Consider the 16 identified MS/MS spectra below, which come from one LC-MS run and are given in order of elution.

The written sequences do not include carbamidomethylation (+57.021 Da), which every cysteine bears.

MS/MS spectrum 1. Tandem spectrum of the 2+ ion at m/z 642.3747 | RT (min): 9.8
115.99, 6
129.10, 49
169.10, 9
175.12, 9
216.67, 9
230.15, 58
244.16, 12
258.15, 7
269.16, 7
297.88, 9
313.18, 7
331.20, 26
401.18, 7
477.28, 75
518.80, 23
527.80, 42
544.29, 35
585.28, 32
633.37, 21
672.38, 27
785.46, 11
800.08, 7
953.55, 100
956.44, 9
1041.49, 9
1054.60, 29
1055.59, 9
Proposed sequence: TKTPALKGSPQR
Probability correct: 0.99
Other candidates: -
PTMs: none
Share of listed intensity explained: 73%
Bonds covered: 6 of 11
Protein match: Small ribosomal subunit protein uS12 (rpsL, Q0RRS6)
Position in protein: 19-30
Explained peaks: y(9) (953.55), y(9)²⁺ (477.28), b(2) (230.15), y(10)²⁺ (527.80), y(5) (544.29), y(10) (1054.60), y(6) (672.38), b(3) (331.20), y(10)-H2O²⁺ (518.80), prec-H2O²⁺ (633.37), y(7) (785.46), int. PA (169.10), y(1) (175.12), b(3)-H2O (313.18)

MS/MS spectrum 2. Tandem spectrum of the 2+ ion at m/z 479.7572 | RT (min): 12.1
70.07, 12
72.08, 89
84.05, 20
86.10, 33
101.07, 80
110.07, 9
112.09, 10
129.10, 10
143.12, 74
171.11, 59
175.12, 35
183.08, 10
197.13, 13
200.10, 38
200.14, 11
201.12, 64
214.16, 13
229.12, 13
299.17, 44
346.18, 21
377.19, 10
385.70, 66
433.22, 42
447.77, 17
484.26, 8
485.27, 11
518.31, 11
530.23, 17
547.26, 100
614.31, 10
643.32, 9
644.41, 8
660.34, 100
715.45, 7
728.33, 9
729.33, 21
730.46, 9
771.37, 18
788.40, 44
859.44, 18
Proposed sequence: VAQLNSGNR
Probability correct: 0.99
Other candidates: -
PTMs: none
Share of listed intensity explained: 77%
Bonds covered: 7 of 8
Protein match: Dioxygenase component, beta subunit (FRAAL3401, Q0RKB3)
Position in protein: 84-92
Explained peaks: y(5) (547.26), y(6) (660.34), imm V (72.08), imm Q (101.07), a(2) (143.12), y(7)-H2O²⁺ (385.70), b(2) (171.11), y(7) (788.40), b(3) (299.17), y(4) (433.22), int. AQ (200.10), y(1) (175.12), imm L/I (86.10), y(3) (346.18), imm Q-NH3 (84.05), y(7)-NH3 (771.37), y(8) (859.44), y(5)-NH3 (530.23), imm R-NH3 (112.09), y(6)-NH3 (643.32)

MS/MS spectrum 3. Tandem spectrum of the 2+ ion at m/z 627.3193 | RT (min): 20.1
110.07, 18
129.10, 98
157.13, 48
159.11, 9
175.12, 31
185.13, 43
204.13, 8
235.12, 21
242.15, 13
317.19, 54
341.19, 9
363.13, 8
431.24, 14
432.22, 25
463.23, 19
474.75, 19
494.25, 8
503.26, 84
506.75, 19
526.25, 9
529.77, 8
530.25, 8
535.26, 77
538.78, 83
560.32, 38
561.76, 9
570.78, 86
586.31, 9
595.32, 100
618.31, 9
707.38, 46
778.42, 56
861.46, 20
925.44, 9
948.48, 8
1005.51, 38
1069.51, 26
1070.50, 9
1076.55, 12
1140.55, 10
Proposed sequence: IAGSM(+15.99)AFKDAAR
Probability correct: 0.99
Other candidates: -
PTMs: oxidation on M5
Share of listed intensity explained: 80%
Bonds covered: 10 of 11
Protein match: Elongation factor G (fusA, Q0RRS4)
Position in protein: 588-599
Explained peaks: prec-CH4SO²⁺ (595.32), y(11)²⁺ (570.78), y(10)-CH4SO²⁺ (503.26), y(11)-CH4SO²⁺ (538.78), y(10)²⁺ (535.26), y(7) (778.42), y(3) (317.19), a(2) (157.13), y(6) (707.38), b(2) (185.13), y(10)-CH4SO (1005.51), y(5) (560.32), y(1) (175.12), y(10) (1069.51), y(4) (432.22), y(8)-CH4SO (861.46), y(9)²⁺ (506.75), y(9)-CH4SO²⁺ (474.75), y(8)²⁺ (463.23), y(8)-CH4SO²⁺ (431.24), b(3) (242.15), y(11)-CH4SO (1076.55), y(11) (1140.55), y(10)-H2O²⁺ (526.25), prec-H2O²⁺ (618.31)

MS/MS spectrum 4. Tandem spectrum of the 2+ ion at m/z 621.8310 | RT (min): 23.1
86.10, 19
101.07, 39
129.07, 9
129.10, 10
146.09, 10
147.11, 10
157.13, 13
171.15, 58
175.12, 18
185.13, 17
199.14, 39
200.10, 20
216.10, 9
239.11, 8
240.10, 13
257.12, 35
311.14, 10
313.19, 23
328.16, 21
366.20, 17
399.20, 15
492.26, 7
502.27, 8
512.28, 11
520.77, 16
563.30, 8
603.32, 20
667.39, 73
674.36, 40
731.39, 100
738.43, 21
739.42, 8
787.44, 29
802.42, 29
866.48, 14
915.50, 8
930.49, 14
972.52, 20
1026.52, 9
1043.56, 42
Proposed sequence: IAQQAPAAGM(+15.99)LR
Probability correct: 0.90
Other candidates: -
PTMs: oxidation on M10
Share of listed intensity explained: 54%
Bonds covered: 7 of 11
Protein match: Oxidoreductase (FRAAL0401, Q0RTM2)
Position in protein: 38-49
Explained peaks: y(7) (731.39), y(7)-CH4SO (667.39), imm Q (101.07), y(8) (802.42), b(3) (313.19), y(8)-CH4SO (738.43), int. AQQ (328.16), int. AAG (200.10), imm L/I (86.10), y(1) (175.12), y(7)²⁺ (366.20), b(2) (185.13), int. AQQA (399.20), y(9)-CH4SO (866.48), y(9) (930.49), a(2) (157.13), b(5) (512.28), y(5) (563.30), y(4) (492.26)

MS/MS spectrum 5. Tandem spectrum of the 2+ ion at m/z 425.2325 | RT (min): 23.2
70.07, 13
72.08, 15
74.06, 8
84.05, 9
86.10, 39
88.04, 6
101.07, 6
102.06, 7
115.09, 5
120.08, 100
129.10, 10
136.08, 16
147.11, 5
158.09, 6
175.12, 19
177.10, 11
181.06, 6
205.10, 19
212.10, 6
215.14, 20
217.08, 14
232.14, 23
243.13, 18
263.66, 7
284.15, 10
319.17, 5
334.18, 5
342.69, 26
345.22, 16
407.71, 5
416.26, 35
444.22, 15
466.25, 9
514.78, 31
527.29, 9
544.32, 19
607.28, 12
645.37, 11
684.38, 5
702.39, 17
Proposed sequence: FGTQAGLR
Probability correct: 0.99
Other candidates: -
PTMs: none
Share of listed intensity explained: 57%
Bonds covered: 6 of 7
Protein match: Cytochrome bc1 complex cytochrome b subunit (qcrB, Q0RFJ4)
Position in protein: 27-34
Explained peaks: imm F (120.08), imm L/I (86.10), y(4) (416.26), y(7)-H2O²⁺ (342.69), b(2) (205.10), y(1) (175.12), y(5) (544.32), y(7) (702.39), y(3) (345.22), y(6) (645.37), a(2) (177.10), y(5)-NH3 (527.29), imm Q-NH3 (84.05), imm T (74.06), y(1)-NH3 (158.09), imm Q (101.07), y(7)-H2O (684.38)

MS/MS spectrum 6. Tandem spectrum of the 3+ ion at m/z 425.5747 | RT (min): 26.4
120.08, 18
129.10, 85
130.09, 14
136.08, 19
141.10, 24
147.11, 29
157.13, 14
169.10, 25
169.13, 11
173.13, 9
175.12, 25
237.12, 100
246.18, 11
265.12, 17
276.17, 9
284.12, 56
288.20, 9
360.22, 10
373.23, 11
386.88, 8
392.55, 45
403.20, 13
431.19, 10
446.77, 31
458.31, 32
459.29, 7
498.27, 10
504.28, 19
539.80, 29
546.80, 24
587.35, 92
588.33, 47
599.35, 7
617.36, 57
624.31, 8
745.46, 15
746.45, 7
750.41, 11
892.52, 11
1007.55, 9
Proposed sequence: VPADFKGTVNVK
Probability correct: 0.99
Other candidates: -
PTMs: none
Share of listed intensity explained: 54%
Bonds covered: 10 of 11
Protein match: GH26 domain-containing protein (FRAAL5891, Q0RDF3)
Position in protein: 169-180
Explained peaks: y(1)-H2O (129.10), y(6) (617.36), int. PAD (284.12), y(11)²⁺ (588.33), y(11)³⁺ (392.55), y(8)²⁺ (446.77), y(1) (147.11), y(10)²⁺ (539.80), y(9)²⁺ (504.28), imm F (120.08), y(7) (745.46), y(1)-NH3 (130.09), y(8) (892.52), a(2) (169.13), y(7)²⁺ (373.23), y(2) (246.18), int. PADF (431.19), y(3) (360.22), y(9) (1007.55), y(6)-H2O (599.35), y(4) (459.29)

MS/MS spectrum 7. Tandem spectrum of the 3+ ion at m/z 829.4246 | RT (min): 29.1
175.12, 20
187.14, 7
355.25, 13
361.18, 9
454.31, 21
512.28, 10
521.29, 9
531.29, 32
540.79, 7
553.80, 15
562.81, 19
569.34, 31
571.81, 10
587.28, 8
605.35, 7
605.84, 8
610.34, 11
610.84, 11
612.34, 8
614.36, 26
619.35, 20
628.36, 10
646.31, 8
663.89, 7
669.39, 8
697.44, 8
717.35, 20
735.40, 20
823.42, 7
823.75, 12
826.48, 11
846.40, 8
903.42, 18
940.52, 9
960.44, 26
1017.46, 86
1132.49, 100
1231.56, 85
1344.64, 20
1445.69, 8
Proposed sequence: RVVVDKENTTIVDGGGEADAVADR
Probability correct: 0.99
Other candidates: -
PTMs: none
Share of listed intensity explained: 83%
Bonds covered: 18 of 23
Protein match: Chaperonin GroEL 1 (groEL1, Q0RRL9)
Position in protein: 320-343
Explained peaks: y(12) (1132.49), y(11) (1017.46), y(13) (1231.56), y(5) (531.29), b(5) (569.34), y(10) (960.44), b(4) (454.31), y(7) (717.35), y(14) (1344.64), b(11)-H2O²⁺ (619.35), b(13)²⁺ (735.40), y(1) (175.12), b(10)-H2O²⁺ (562.81), y(9) (903.42), b(3) (355.25), prec-NH3³⁺ (823.75), b(7) (826.48), b(9)-H2O²⁺ (512.28), b(11)²⁺ (628.36), b(10)²⁺ (571.81), b(9)²⁺ (521.29), y(3) (361.18), b(8) (940.52), b(6) (697.44), y(15) (1445.69), y(8) (846.40), prec-H2O³⁺ (823.42)

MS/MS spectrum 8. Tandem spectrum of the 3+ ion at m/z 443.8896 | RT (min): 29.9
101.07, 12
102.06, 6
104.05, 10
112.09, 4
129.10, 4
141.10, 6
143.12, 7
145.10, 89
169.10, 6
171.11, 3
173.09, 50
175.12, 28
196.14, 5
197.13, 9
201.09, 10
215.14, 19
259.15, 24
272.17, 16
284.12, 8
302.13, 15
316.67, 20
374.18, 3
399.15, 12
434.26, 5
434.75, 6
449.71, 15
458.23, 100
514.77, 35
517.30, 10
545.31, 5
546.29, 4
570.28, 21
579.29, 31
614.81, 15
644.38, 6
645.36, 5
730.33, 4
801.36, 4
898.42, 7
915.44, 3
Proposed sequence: TAELPADDWRR
Probability correct: 0.99
Other candidates: -
PTMs: none
Share of listed intensity explained: 82%
Bonds covered: 8 of 10
Protein match: Aldo/keto reductase (FRAAL0602, Q0RT27)
Position in protein: 219-229
Explained peaks: y(7)²⁺ (458.23), a(2) (145.10), b(2) (173.09), y(8)²⁺ (514.77), y(9)²⁺ (579.29), y(1) (175.12), y(3)²⁺ (259.15), y(9)-H2O²⁺ (570.28), y(4)²⁺ (316.67), b(3) (302.13), y(10)²⁺ (614.81), y(7)-NH3²⁺ (449.71), int. PADD (399.15), int. AE (201.09), y(3) (517.30), b(3)-H2O (284.12), y(7)-NH3 (898.42), imm E (102.06), int. PA (169.10), int. PA-CO (141.10), y(6)-NH3 (801.36), imm R-NH3 (112.09), y(5)-NH3 (730.33), y(7) (915.44), y(5)²⁺ (374.18)

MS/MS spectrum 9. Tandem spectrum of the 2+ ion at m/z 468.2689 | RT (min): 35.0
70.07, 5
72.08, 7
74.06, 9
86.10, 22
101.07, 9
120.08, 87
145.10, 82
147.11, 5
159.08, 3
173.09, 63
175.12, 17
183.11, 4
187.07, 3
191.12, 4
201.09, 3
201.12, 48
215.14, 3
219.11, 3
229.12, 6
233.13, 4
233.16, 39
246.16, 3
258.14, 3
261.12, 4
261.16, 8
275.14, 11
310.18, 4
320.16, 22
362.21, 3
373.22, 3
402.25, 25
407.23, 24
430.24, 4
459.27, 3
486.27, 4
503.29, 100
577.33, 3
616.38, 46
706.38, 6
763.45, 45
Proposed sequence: TAFITGVAR
Probability correct: 0.99
Other candidates: -
PTMs: none
Share of listed intensity explained: 81%
Bonds covered: 6 of 8
Protein match: Dehydrogenase (FRAAL0356, Q0RTR6)
Position in protein: 36-44
Explained peaks: y(5) (503.29), imm F (120.08), a(2) (145.10), b(2) (173.09), y(6) (616.38), y(7) (763.45), int. FI-CO (233.16), y(4) (402.25), b(3) (320.16), imm L/I (86.10), y(1) (175.12), a(1) (74.06), int. FI (261.16), imm V (72.08), y(5)-NH3 (486.27), int. AF-CO (191.12), int. TG (159.08), int. AF (219.11), prec-H2O²⁺ (459.27), y(7)-H2O²⁺ (373.22), int. IT (215.14), y(2) (246.16), int. TGV (258.14), int. FIT (362.21)

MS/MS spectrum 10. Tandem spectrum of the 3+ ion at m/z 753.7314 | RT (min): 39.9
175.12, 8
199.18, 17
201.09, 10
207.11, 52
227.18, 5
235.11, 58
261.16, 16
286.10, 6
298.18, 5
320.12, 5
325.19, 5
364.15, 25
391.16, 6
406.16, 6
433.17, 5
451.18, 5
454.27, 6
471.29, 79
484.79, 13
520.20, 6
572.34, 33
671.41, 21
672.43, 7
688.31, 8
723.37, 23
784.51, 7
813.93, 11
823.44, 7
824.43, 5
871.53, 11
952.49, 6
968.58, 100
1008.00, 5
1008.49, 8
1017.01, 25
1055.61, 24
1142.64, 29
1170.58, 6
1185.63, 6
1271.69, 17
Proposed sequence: LIENYPGRLELHTPWHAGR
Probability correct: 0.90
Other candidates: -
PTMs: none
Share of listed intensity explained: 17%
Bonds covered: 7 of 18
Protein match: Haloacid dehalogenase (FRAAL6699, Q0RB66)
Position in protein: 116-134
Explained peaks: y(17)²⁺ (1017.01), y(6) (723.37), a(2) (199.18), y(14)²⁺ (813.93), y(1) (175.12), y(17)-NH3²⁺ (1008.49), y(16)²⁺ (952.49), b(10) (1185.63), y(7) (824.43), b(2) (227.18), y(17)-H2O²⁺ (1008.00)
Probably co-isolated: YAESSPSIVTPLNK (2+, m/z 753.40): b(2) (235.11), y(2) (261.16), b(3) (364.15), b(4) (451.18), y(4) (471.29), y(5) (572.34), y(6) (671.41), y(9) (968.58), y(10) (1055.61), y(11) (1142.64), y(12) (1271.69)

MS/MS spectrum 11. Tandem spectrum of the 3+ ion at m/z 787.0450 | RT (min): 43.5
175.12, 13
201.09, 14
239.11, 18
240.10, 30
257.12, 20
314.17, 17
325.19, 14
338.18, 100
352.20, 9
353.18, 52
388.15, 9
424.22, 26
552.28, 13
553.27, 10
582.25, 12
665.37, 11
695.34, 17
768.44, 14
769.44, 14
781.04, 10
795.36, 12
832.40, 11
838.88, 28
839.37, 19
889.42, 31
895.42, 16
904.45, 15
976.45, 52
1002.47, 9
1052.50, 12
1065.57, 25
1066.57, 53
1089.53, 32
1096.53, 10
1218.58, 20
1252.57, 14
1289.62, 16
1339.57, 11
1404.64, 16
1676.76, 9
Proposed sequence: QQLAEISGQDAELSGHLEDYR
Probability correct: 0.99
Other candidates: -
PTMs: none
Share of listed intensity explained: 79%
Bonds covered: 15 of 20
Protein match: Nucleotide-binding protein (FRAAL6506, Q0RBQ5)
Position in protein: 202-222
Explained peaks: y(2) (338.18), y(8) (976.45), b(3)-NH3 (353.18), y(9) (1089.53), y(7) (889.42), b(2)-NH3 (240.10), y(15)²⁺ (838.88), b(4)-NH3 (424.22), y(10) (1218.58), b(2) (257.12), b(2)-H2O (239.11), int. LAE (314.17), y(5) (695.34), y(12) (1404.64), y(16)²⁺ (895.42), y(11) (1289.62), int. AE (201.09), b(12)-H2O (1252.57), y(1) (175.12), b(5)-H2O (552.28), y(14)²⁺ (795.36), y(4) (582.25), b(10)-H2O (1052.50), b(6)-H2O (665.37), y(6) (832.40), b(5)-NH3 (553.27), prec-H2O³⁺ (781.04), int. SGQD (388.15), b(3)-H2O (352.20), y(15) (1676.76), b(19)-H2O²⁺ (1002.47)

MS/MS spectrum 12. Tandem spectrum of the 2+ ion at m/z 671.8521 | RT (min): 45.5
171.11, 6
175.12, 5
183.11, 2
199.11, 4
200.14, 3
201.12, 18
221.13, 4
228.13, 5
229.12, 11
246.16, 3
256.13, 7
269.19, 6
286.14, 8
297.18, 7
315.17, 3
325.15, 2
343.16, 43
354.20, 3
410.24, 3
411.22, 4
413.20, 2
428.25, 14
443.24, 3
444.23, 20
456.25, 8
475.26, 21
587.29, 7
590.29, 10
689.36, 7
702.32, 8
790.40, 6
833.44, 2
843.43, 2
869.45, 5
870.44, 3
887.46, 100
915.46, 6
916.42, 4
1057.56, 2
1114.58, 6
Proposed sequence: DLGGLPTVDGAATR
Probability correct: 0.99
Other candidates: -
PTMs: none
Share of listed intensity explained: 80%
Bonds covered: 9 of 13
Protein match: Tyrosine specific protein phosphatases domain-containing protein (FRAAL5664, Q0RE18)
Position in protein: 15-28
Explained peaks: y(9) (887.46), b(4) (343.16), y(5) (475.26), y(9)²⁺ (444.23), a(2) (201.12), a(5) (428.25), b(2) (229.12), y(6) (590.29), b(5) (456.25), b(3) (286.14), y(7) (689.36), y(8) (790.40), y(12) (1114.58), int. LG (171.11), int. LGG (228.13), y(1) (175.12), y(9)-H2O (869.45), int. PT (199.11), y(9)-NH3 (870.44), a(4) (315.17), int. PTVD (413.20), y(11) (1057.56), b(4)-H2O (325.15)

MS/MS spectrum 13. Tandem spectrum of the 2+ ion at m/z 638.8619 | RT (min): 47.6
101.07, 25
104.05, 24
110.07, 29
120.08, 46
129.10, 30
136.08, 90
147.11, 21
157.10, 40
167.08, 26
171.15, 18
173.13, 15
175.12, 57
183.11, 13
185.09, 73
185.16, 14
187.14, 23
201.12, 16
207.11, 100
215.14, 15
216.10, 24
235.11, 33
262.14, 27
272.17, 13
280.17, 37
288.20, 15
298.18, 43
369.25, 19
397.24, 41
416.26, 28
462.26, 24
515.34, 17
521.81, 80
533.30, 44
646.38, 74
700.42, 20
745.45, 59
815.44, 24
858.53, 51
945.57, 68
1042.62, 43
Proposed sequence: YAPSLVIATVDK
Probability correct: 0.99
Other candidates: -
PTMs: none
Share of listed intensity explained: 72%
Bonds covered: 9 of 11
Protein match: Helicase C-terminal domain-containing protein (FRAAL0262, Q0RU06)
Position in protein: 721-732
Explained peaks: a(2) (207.11), imm Y (136.08), y(10)²⁺ (521.81), y(6) (646.38), int. PS (185.09), y(9) (945.57), y(7) (745.45), y(8) (858.53), y(5) (533.30), y(10) (1042.62), int. PSL (298.18), int. PSLV (397.24), int. PS-CO (157.10), int. PSL-H2O (280.17), b(2) (235.11), y(1)-H2O (129.10), y(2) (262.14), int. PS-H2O (167.08), y(4) (462.26), y(1) (147.11), int. SL (201.12), int. SL-CO (173.13), int. SL-H2O (183.11)

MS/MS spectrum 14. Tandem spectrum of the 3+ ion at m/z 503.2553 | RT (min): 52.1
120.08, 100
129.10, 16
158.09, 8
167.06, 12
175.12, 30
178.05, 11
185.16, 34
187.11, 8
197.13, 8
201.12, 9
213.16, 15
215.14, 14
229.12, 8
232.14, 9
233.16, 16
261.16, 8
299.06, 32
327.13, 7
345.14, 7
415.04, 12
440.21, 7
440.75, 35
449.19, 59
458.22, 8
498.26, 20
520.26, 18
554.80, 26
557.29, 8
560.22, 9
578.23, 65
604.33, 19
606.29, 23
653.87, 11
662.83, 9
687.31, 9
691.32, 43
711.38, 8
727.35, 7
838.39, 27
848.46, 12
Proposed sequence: LVAGDTLFLEGCGR
Probability correct: 0.99
Other candidates: -
PTMs: only the fixed ones
Share of listed intensity explained: 58%
Bonds covered: 8 of 13
Protein match: Metallo-beta-lactamase domain-containing protein (FRAAL1967, Q0RPB6)
Position in protein: 158-171
Explained peaks: imm F (120.08), y(5) (578.23), y(4) (449.19), y(6) (691.32), a(2) (185.16), y(1) (175.12), y(7) (838.39), int. LF-CO (233.16), b(2) (213.16), int. TL (215.14), y(5)-H2O (560.22), y(2) (232.14), b(6) (557.29), y(1)-NH3 (158.09), int. TL-H2O (197.13), int. LF (261.16), int. AGDT (345.14)

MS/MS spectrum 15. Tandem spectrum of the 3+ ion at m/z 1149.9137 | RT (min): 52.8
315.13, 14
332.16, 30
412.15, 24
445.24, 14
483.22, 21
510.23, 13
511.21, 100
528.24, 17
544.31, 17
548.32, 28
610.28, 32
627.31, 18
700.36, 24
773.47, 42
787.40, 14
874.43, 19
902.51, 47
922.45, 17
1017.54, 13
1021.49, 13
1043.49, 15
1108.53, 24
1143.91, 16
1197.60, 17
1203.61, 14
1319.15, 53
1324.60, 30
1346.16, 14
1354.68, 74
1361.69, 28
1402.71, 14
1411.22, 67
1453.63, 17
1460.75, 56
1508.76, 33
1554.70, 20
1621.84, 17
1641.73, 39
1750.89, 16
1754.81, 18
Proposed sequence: QGENVVIAGSVSNDQAKEIFGTWDEPKPYIR
Probability correct: 0.99
Other candidates: -
PTMs: none
Share of listed intensity explained: 70%
Bonds covered: 15 of 30
Protein match: Anti-oxydant protein, AhpC/TSA family (FRAAL0302, Q0RTW8)
Position in protein: 182-212
Explained peaks: b(5)-NH3 (511.21), y(24)²⁺ (1354.68), y(25)²⁺ (1411.22), y(26)²⁺ (1460.75), y(23)²⁺ (1319.15), y(7) (902.51), y(6) (773.47), y(12) (1508.76), b(6)-NH3 (610.28), y(11) (1361.69), y(4) (548.32), b(4)-NH3 (412.15), b(6) (627.31), y(20)²⁺ (1197.60), y(13) (1621.84), b(5) (528.24), y(14) (1750.89), prec-H2O³⁺ (1143.91), b(3) (315.13), y(9) (1203.61), y(24)-NH3²⁺ (1346.16), y(25)-NH3²⁺ (1402.71), y(8) (1017.54), b(5)-H2O (510.23)

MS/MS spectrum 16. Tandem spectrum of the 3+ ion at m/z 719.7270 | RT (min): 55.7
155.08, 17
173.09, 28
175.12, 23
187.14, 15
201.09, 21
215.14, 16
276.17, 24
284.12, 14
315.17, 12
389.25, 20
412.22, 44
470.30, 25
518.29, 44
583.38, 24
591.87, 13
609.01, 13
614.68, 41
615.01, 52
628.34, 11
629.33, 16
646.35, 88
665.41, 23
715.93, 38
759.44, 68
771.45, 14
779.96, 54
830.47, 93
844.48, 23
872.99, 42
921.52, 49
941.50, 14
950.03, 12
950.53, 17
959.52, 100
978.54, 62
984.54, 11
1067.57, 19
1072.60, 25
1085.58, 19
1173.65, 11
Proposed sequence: LDKLIGTGGETLEALQELTR
Probability correct: 0.99
Other candidates: -
PTMs: none
Share of listed intensity explained: 57%
Bonds covered: 12 of 19
Protein match: R3H domain-containing protein (FRAAL6880, Q0RAN8)
Position in protein: 79-98
Explained peaks: y(8) (959.52), y(7) (830.47), y(5) (646.35), y(6) (759.44), y(4) (518.29), int. EA-CO (173.09), y(9) (1072.60), b(4) (470.30), y(2) (276.17), b(5) (583.38), y(1) (175.12), int. EA (201.09), y(3) (389.25), b(11)-H2O (1067.57), b(11) (1085.58), int. TL (215.14), y(5)-NH3 (629.33), int. TL-CO (187.14), y(5)-NH3²⁺ (315.17), y(5)-H2O (628.34), y(10) (1173.65), b(10) (984.54)

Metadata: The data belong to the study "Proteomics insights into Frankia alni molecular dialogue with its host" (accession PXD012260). Sample species: Frankia alni ACN14a. Proteins briefly run into SDS-PAGE, excised as a single band, trypsin-digested; peptides analysed by nanoLC-MS/MS on a Q Exactive HF. Protease for the digest: trypsin.